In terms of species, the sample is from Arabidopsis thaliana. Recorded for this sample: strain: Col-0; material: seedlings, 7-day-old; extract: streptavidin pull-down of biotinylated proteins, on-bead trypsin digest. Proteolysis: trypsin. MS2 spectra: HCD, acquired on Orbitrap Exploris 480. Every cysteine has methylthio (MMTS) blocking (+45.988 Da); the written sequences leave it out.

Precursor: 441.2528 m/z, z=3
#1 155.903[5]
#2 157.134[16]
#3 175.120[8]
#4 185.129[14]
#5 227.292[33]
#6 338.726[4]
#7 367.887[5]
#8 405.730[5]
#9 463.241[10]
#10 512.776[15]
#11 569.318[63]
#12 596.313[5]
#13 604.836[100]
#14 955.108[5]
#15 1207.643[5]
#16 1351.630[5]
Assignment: unidentified
Measured neutral mass: 1320.737 Da